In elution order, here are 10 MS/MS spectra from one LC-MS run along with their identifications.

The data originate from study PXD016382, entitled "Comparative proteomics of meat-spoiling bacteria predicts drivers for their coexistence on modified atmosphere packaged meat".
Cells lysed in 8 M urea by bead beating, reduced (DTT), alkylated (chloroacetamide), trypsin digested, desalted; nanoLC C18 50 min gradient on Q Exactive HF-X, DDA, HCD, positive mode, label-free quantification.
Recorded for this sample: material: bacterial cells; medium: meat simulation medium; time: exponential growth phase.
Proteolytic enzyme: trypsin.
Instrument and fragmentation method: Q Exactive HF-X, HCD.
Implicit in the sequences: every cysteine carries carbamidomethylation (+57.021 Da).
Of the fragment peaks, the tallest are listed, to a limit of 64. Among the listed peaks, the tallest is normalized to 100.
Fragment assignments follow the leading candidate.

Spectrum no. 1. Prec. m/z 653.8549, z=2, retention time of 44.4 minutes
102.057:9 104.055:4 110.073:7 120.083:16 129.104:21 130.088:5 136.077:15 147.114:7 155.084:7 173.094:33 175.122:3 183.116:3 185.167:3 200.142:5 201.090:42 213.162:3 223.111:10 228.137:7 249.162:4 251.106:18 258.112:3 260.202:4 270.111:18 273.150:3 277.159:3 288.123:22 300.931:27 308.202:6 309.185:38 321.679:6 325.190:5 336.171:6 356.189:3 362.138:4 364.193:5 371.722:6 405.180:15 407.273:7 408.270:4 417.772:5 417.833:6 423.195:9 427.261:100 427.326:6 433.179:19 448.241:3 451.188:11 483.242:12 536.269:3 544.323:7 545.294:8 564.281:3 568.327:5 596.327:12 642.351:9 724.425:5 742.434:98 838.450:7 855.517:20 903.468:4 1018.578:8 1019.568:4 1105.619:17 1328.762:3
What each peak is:
147.11	y1+
260.20	y2+
407.27	y3+
742.43	y6+
371.72	y6++
855.52	y7+
1018.58	y8+
1105.62	y9+
201.09	b2+
288.12	b3+
451.19	b4+
564.28	b5+
129.10	y1-H2O+
130.09	y1-NH3+
724.43	y6-H2O+
270.11	b3-H2O+
433.18	b4-H2O+
173.09	a2+
423.20	a4+
223.11	int. SY-CO
249.16	int. YI-CO
251.11	int. SY
277.16	int. YI
336.17	int. PTH
364.19	int. SYI
483.24	int. PTHF
596.33	int. PTHFL
102.06	imm E
110.07	imm H
120.08	imm F
136.08	imm Y
Peptide call: AESYIPTHFLK selected as M+1, probability 99%
Elemental formula: C62H92N14O17
Protein's organism: Carnobacterium divergens

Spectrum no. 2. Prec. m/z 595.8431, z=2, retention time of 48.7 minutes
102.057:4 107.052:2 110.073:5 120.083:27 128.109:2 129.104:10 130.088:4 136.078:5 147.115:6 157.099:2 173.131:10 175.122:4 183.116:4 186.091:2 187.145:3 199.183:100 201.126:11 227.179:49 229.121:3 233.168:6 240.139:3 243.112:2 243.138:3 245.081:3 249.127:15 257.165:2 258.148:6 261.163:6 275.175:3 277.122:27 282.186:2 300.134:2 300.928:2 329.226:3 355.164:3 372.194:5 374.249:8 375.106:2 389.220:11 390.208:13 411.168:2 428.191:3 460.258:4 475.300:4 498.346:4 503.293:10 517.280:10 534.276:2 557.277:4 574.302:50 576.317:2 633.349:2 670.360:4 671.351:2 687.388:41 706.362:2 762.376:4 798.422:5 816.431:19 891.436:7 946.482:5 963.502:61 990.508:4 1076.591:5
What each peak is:
147.12	y1+
275.18	y2+
389.22	y3+
460.26	y4+
517.28	y5+
574.30	y6+
687.39	y7+
816.43	y8+
963.50	y9+
1076.59	y10+
227.18	b2+
374.25	b3+
503.29	b4+
129.10	y1-H2O+
130.09	y1-NH3+
257.17	y2-H2O+
258.15	y2-NH3+
372.19	y3-NH3+
557.28	y6-NH3+
670.36	y7-NH3+
798.42	y8-H2O+
946.48	y9-NH3+
199.18	a2+
475.30	a4+
186.09	int. AN
233.17	int. IF-CO
243.11	int. NQ
243.14	int. EL
249.13	int. FE-CO
261.16	int. IF
277.12	int. FE
300.13	int. GGAN
390.21	int. IFE
102.06	imm E
120.08	imm F
Peptide call: IIFELGGANQK selected as M+1, probability 99%
Elemental formula: C54H88N14O16

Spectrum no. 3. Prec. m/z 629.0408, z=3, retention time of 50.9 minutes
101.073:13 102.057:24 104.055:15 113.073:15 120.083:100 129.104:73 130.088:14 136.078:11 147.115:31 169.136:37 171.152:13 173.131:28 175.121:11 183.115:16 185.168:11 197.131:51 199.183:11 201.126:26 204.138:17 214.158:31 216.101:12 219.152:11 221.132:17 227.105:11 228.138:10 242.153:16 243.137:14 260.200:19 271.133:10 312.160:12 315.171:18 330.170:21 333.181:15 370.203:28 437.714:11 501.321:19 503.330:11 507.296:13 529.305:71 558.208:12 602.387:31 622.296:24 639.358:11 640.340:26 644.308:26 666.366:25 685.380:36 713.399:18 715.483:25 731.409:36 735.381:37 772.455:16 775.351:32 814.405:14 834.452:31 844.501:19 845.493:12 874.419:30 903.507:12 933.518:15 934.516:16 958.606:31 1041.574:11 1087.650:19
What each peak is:
147.12	y1+
260.20	y2+
503.33	y4+
715.48	y6+
958.61	y9+
1087.65	y10+
772.46	y15++
242.15	b2+
129.10	y1-H2O+
130.09	y1-NH3+
666.37	b7-H2O+
101.07	a1+
214.16	a2+
102.06	imm E
Peptide call: QIVTNAGLEGSVIVDKLK selected as M+1, probability 90%
Elemental formula: C83H146N22O27
Protein's organism: Carnobacterium divergens

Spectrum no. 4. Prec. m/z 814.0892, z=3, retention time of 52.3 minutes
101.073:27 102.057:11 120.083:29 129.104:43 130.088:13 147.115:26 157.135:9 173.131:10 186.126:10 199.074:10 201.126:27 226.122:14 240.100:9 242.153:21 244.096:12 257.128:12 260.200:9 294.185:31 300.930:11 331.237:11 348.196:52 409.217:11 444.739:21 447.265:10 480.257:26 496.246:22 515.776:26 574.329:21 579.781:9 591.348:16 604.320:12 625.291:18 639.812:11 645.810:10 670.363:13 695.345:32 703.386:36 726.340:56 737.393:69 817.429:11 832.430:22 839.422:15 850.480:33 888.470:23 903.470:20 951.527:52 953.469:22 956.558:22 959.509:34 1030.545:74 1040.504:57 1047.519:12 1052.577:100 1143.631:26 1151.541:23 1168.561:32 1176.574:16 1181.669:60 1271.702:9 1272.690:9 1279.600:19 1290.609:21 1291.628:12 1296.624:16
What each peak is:
147.12	y1+
294.19	y2+
496.25	y4+
625.29	y5+
726.34	y6+
839.42	y7+
953.47	y8+
1040.50	y9+
1168.56	y10+
1296.62	y11+
670.36	b6+
817.43	b7+
409.22	b7++
888.47	b8+
444.74	b8++
959.51	b9+
480.26	b9++
1030.55	b10+
515.78	b10++
1143.63	b11+
1271.70	b12+
129.10	y1-H2O+
130.09	y1-NH3+
1151.54	y10-NH3+
1279.60	y11-NH3+
639.81	y11-H2O++
242.15	int. QL
244.10	int. DQ
257.13	int. QQ
101.07	imm Q
102.06	imm E
120.08	imm F
Peptide call: KQLGDQFAAALQQSNITESDFK selected as M+1, probability 99%
Elemental formula: C106H167N29O37
Protein's organism: Carnobacterium divergens

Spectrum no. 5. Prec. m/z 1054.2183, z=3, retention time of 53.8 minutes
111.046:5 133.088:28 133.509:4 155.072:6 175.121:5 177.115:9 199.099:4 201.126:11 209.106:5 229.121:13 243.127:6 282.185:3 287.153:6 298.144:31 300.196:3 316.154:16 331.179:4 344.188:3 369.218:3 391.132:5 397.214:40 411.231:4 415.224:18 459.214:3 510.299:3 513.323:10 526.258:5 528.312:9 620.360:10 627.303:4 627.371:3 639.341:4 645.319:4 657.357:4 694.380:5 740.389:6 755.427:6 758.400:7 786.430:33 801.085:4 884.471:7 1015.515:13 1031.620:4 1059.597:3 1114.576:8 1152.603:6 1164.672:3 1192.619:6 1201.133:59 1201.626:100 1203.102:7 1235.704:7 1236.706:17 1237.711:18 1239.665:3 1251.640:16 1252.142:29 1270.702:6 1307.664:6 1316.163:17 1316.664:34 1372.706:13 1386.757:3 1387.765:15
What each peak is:
175.12	y1+
513.32	y5+
627.37	y6+
755.43	y7+
884.47	y8+
1015.52	y9+
1114.58	y10+
1152.60	y20++
1201.13	y21++
1251.64	y22++
1316.16	y23++
1372.71	y24++
229.12	b2+
316.15	b3+
415.22	b4+
528.31	b5+
657.36	b6+
758.40	b7+
1192.62	y21-NH3++
1307.66	y23-NH3++
298.14	b3-H2O+
397.21	b4-H2O+
510.30	b5-H2O+
639.34	b6-H2O+
740.39	b7-H2O+
201.13	a2+
282.19	int. LSV-H2O
300.20	int. LSV
344.19	int. IET
1201.63	y21++ 13C
1252.14	y22++ 13C
1316.66	y23++ 13C
Peptide call: DLSVIETPPANRYPVQTYVMEQNPGAIR selected as M+2, probability 90%
Elemental formula: C139H220N38O44S

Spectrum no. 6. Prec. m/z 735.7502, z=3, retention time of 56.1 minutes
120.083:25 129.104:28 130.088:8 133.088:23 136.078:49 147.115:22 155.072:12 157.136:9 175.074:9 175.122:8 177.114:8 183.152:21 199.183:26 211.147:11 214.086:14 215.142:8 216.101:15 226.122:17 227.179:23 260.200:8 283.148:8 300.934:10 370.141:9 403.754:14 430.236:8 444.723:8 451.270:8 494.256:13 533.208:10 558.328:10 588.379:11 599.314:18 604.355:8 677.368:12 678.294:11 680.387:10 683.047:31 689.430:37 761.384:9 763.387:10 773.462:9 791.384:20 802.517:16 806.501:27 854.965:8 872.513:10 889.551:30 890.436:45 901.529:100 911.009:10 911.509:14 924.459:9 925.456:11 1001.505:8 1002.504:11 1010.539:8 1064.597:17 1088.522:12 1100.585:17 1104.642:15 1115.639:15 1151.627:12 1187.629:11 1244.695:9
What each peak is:
147.12	y1+
260.20	y2+
588.38	y5+
689.43	y6+
802.52	y7+
889.55	y8+
1104.64	y10+
678.29	b5+
791.38	b6+
494.26	b8++
1100.59	b9+
1187.63	b10+
129.10	y1-H2O+
130.09	y1-NH3+
872.51	y8-NH3+
283.15	a2+
763.39	a6+
430.24	int. QSIT
120.08	imm F
136.08	imm Y
Peptide call: YFTEHIVPISQSITTNLIK selected as M+1, probability 98%
Elemental formula: C102H162N24O30

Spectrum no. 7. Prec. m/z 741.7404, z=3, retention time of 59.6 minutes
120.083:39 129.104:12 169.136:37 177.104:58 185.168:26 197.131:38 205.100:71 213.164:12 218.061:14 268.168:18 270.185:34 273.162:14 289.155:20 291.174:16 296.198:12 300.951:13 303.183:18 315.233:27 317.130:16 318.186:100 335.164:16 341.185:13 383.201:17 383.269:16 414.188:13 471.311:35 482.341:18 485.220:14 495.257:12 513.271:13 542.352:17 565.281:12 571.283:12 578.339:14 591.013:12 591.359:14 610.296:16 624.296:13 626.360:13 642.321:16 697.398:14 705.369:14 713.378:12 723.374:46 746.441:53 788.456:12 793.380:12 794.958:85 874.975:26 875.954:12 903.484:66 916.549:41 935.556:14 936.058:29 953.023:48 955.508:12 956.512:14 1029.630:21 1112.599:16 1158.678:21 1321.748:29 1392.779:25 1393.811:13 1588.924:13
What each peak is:
471.31	y4+
542.35	y5+
746.44	y7+
916.55	y9+
1029.63	y10+
1158.68	y11+
1321.75	y12+
1392.78	y13+
794.96	y15++
874.98	y16++
903.48	y17++
953.02	y18++
205.10	b2+
318.19	b3+
129.10	y1-H2O+
177.10	a2+
169.14	int. PV-CO
185.17	int. IV-CO
197.13	int. PV
213.16	int. IV
218.06	int. GC
268.17	int. PVA
270.19	int. IVG
317.13	int. VGC
414.19	int. VGCP
120.08	imm F
Peptide call: GFIVGCPVAYELGIGFAPARK selected as M+1, probability 99%
Elemental formula: C104H160N26O26S
Protein's organism: Carnobacterium divergens

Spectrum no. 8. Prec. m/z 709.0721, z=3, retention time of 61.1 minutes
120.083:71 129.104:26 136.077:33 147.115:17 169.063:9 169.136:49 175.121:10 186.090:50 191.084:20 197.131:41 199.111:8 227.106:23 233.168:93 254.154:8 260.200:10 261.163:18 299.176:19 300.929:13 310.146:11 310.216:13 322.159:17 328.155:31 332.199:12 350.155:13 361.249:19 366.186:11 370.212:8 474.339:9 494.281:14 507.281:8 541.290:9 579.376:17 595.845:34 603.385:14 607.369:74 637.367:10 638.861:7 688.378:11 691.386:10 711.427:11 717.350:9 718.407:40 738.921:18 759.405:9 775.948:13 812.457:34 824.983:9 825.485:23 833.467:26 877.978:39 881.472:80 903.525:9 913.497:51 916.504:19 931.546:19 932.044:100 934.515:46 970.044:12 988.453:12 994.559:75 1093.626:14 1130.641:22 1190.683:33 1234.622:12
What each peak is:
147.12	y1+
260.20	y2+
361.25	y3+
474.34	y4+
603.39	y5+
718.41	y6+
881.47	y7+
994.56	y8+
1093.63	y9+
1190.68	y10+
595.85	y10++
494.28	b4+
607.37	b5+
833.47	b7+
934.52	b8+
1130.64	b10+
129.10	y1-H2O+
637.37	y11-H2O++
916.50	b8-H2O+
507.28	b9-H2O++
579.38	a5+
169.14	int. PV-CO
197.13	int. PV
199.11	int. TP
227.11	int. PE
233.17	int. FI-CO
261.16	int. FI
310.15	int. PET-H2O
310.22	int. PVL
328.16	int. PET
332.20	int. AFI
366.19	int. FAF
717.35	int. PVLYDE
120.08	imm F
136.08	imm Y
Peptide call: KFAFIPETPVLYDELTLK selected as M+1, probability 99%
Elemental formula: C103H158N20O28

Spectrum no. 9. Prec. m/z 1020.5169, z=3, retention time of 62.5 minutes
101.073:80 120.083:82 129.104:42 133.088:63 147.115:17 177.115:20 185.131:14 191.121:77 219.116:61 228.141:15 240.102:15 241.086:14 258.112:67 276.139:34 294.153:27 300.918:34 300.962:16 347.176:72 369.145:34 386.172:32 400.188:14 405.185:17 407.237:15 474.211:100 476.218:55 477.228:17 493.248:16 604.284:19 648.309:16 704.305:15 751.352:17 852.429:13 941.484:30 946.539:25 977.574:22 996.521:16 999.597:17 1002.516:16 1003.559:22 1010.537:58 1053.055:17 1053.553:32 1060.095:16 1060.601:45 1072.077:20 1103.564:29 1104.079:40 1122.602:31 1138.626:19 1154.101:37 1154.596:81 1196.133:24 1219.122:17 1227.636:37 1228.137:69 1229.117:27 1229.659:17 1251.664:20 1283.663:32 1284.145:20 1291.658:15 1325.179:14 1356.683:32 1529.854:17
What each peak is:
147.12	y1+
294.15	y2+
407.24	y3+
1010.54	y8+
1138.63	y9+
1053.06	y17++
1103.56	y18++
1154.10	y19++
1227.64	y20++
1291.66	y21++
219.12	b2+
347.18	b3+
476.22	b4+
604.28	b5+
751.35	b6+
129.10	y1-H2O+
946.54	y8-CH4SO+
1219.12	y20-NH3++
191.12	a2+
386.17	int. QEQ
405.19	int. FQE
101.07	imm Q
120.08	imm F
1053.55	y17++ 13C
1154.60	y19++ 13C
1228.14	y20++ 13C
Peptide call: AFQEQFTTNEQFTSFIKPLYTELM(+15.99)K selected as M+2, probability 90%
Elemental formula: C141H209N31O43S

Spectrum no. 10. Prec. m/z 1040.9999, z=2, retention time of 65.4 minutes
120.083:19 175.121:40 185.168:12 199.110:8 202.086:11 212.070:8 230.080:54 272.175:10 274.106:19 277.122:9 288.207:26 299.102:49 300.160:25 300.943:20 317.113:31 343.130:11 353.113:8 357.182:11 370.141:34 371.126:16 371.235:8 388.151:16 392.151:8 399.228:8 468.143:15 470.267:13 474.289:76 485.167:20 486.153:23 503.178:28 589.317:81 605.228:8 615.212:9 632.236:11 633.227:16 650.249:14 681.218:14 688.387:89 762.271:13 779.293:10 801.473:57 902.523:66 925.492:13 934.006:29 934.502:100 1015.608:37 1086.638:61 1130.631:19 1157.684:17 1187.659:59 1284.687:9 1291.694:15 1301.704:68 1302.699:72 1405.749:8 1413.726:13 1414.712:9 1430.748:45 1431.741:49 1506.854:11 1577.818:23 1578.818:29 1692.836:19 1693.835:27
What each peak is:
175.12	y1+
288.21	y2+
474.29	y3+
589.32	y4+
688.39	y5+
801.47	y6+
902.52	y7+
1015.61	y8+
1130.63	y9+
1187.66	y10+
1301.70	y11+
1430.75	y12+
1577.82	y13+
1692.84	y14+
230.08	b2+
317.11	b3+
388.15	b4+
503.18	b5+
650.25	b6+
779.29	b7+
1284.69	y11-NH3+
1413.73	y12-NH3+
212.07	b2-H2O+
299.10	b3-H2O+
370.14	b4-H2O+
371.13	b4-NH3+
485.17	b5-H2O+
486.15	b5-NH3+
632.24	b6-H2O+
633.23	b6-NH3+
762.27	b7-NH3+
202.09	a2+
274.11	int. SAD
277.12	int. FE
392.15	int. DFE
120.08	imm F
1302.70	y11+ 13C
1431.74	y12+ 13C
1578.82	y13+ 13C
1693.84	y14+ 13C
Peptide call: DNSADFENGDLTIVDWLR selected as M+1, probability 99%
Elemental formula: C90H134N24O33
Protein's organism: Carnobacterium divergens